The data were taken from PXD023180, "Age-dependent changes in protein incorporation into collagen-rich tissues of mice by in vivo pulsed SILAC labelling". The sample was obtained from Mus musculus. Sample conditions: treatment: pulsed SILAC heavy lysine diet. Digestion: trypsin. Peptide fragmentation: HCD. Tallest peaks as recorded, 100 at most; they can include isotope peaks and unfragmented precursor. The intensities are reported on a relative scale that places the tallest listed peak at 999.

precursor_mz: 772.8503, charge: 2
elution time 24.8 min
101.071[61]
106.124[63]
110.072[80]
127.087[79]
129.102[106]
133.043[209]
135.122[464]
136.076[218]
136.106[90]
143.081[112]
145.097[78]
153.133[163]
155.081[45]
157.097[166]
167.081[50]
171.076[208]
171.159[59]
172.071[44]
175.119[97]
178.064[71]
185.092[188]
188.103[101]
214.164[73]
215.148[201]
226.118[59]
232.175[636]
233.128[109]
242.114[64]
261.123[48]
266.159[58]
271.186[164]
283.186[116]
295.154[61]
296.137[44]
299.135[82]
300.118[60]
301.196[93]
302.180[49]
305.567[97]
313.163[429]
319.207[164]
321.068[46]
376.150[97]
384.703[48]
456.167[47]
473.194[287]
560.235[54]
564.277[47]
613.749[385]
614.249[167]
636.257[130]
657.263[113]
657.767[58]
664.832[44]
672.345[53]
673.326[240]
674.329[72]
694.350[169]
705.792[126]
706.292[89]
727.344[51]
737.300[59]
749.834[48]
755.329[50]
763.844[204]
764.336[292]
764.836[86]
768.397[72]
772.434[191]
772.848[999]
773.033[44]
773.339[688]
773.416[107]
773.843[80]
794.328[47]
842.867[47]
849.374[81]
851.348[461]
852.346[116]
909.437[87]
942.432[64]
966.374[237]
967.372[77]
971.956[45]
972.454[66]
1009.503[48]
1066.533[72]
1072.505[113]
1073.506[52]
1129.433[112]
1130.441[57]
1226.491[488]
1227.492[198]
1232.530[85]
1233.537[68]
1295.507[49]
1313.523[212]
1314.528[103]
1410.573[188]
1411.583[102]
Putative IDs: {"K[+6.0201]PSPYDGGTYC[+57.0215]C[+57.0215]K[+6.0201]": 0.99}
Molecular formula: C53[13C]12H97N17O22S2 | Calculated monoisotopic mass: 1543.6838 Da | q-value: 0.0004 | From protein: Myosin-binding protein C, slow-type (Mybpc1, A0A571BEN1)
Peak assignments: 133.043 imm C(cam); 135.122 y_1-H2O; 136.076 imm Y; 136.106 y_1-NH3; 153.133 y_1; 157.097 internal PS-CO; 167.081 internal PS-H2O; 185.092 internal PS; 214.164 b_2-H2O; 215.148 b_2-NH3; 232.175 b_2; 233.128 internal PY-CO; 261.123 internal PY; 295.154 y_2-H2O; 296.137 y_2-NH3; 301.196 b_3-H2O; 302.180 b_3-NH3; 313.163 y_2; 319.207 b_3; 321.068 internal C[+57.0215]C[+57.0215]; 376.150 internal PYD; 456.167 y_3-NH3; 473.194 y_3; 560.235 internal PSPYD; 613.749 y_10²⁺; 614.249 y_10²⁺ iso1; 636.257 y_4; 657.263 y_11²⁺; 657.767 y_11²⁺ iso1; 694.350 b_6; 705.792 y_12²⁺; 706.292 y_12²⁺ iso1; 737.300 y_5; 763.844 parent-H2O²⁺; 764.336 parent-NH3²⁺; 764.836 parent-NH3²⁺ iso1; 772.848 parent²⁺; 794.328 y_6; 851.348 y_7; 852.346 y_7 iso1; 909.437 b_9; 966.374 y_8; 967.372 y_8 iso1; 1072.505 b_10; 1073.506 b_10 iso1; 1129.433 y_9; 1130.441 y_9 iso1; 1226.491 y_10; 1227.492 y_10 iso1; 1232.530 b_11; 1233.537 b_11 iso1; 1295.507 y_11-H2O; 1313.523 y_11; 1314.528 y_11 iso1; 1410.573 y_12; 1411.583 y_12 iso1